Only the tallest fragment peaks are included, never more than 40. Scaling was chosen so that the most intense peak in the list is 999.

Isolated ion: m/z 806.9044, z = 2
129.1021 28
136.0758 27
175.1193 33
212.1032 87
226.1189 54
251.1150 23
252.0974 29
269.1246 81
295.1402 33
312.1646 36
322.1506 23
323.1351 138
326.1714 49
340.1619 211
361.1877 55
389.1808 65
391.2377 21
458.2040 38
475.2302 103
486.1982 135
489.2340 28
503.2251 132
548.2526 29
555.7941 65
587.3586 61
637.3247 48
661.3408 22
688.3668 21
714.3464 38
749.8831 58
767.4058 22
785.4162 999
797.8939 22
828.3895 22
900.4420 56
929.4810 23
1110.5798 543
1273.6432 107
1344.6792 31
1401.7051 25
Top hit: NPGAYPIDPPTSLDR, probability 0.99
Modified residues: none | Precursor mass error: +3.1 ppm | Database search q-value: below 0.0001 | Protein: Co-chaperone DjlA N-terminal domain-containing protein (Celly_1748, F0RBF0) | Species: Cellulophaga lytica | Order taken from the database: P6-I7, P10-D14
Assigned peaks:
y(1) +R 175.1193
y(6) 688.3668
y(7) +P 785.4162
y(8) +D 900.4420
y(10) +PI 1110.5798
y(10)(2+) 555.7941
y(11) +Y 1273.6432
y(11)(2+) 637.3247
y(12) +A 1344.6792
y(13) +G 1401.7051
y(14)(2+) +P 749.8831
b(2) +NP 212.1032
b(3) +G 269.1246
b(4) +A 340.1619
b(5) +Y 503.2251
b(8) +PID 828.3895
y(7)-H2O 767.4058
b(3)-H2O 251.1150
b(3)-NH3 252.0974
b(4)-H2O 322.1506
b(4)-NH3 323.1351
b(5)-NH3 486.1982
a(4) 312.1646
a(5) 475.2302
p-H2O(2+) 797.8939
internal PGA 226.1189
internal PID 326.1714
internal PGAY 389.1808
internal YPID 489.2340
imm(Y) 136.0758

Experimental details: Species in the dataset: Cellulophaga lytica and Pseudosulfitobacter pseudonitzschiae. Conditions of this sample: material: cells from agar colonies; medium: RMAR agar (1.2% agar). Protein cleavage by trypsin. Run on Orbitrap Exploris 480, fragmented with HCD.